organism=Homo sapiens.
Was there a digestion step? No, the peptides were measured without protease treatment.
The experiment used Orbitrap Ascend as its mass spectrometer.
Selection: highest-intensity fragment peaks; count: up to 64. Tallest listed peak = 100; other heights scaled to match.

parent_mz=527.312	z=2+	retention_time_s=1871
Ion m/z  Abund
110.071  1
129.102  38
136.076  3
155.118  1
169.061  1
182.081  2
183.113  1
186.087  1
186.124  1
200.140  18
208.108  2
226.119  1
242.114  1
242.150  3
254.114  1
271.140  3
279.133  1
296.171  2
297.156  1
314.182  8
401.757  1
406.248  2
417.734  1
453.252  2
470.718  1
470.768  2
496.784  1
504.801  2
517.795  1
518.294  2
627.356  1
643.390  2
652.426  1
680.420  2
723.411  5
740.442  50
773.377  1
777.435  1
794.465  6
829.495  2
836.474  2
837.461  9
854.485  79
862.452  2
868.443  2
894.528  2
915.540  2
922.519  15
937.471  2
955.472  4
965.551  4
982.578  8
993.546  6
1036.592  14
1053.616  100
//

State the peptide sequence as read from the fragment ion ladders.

Precursor: m/z 527.312; charge: 2+; neutral mass: 1052.609 Da.

y ladder as read from the C-terminus, with water plus a proton (19.018) as the base:
y ion 643.390: +624.372 = unidentified residues
y ion 740.442: +97.052 = P
y ion 854.485: +114.043 = N
y ion 982.578: +128.093 = K
Taking the last y ion from MH+ leaves 71.04 = A

b series, N-terminal end first, starting from the mass of a proton (1.007):
b2 200.140: +199.133 = a gap (could be A + K, in either order)
b3 314.182: +114.042 = N
b ion 680.420: +366.238 = unidentified residues
b ion 794.465: +114.045 = N
b ion 922.519: +128.054 = Q
From the last b ion up to MH+ less water: 113.09 = L/I

From b 680.420, y 643.390 and the neutral mass: 269.19 = a gap (could be L/I + R, in either order)

Reading, N- to C-terminus: AKNP[gap 269.19]NQL (unresolved stretches are given as masses). I and L are not distinguished.

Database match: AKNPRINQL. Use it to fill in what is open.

Gap 269.19 -> RI (269.185)
Total: 1052.609 Da calculated, 1052.609 Da from the precursor.

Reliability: very strong, 99%
Peaks accounted for: b(2)-NH3 183.113, b(2) 200.140, y(2)-H2O 242.150, b(3)-H2O 296.171, b(3)-NH3 297.156, b(3) 314.182, b(8)-NH3++ 453.252, y(5) 643.390, a(6) 652.426, b(6) 680.420, y(6)-NH3 723.411, y(6) 740.442, b(7)-NH3 777.435, b(7) 794.465, y(7)-NH3 837.461, y(7) 854.485, a(8) 894.528, b(8) 922.519, y(8)-NH3 965.551, y(8) 982.578, p 1053.616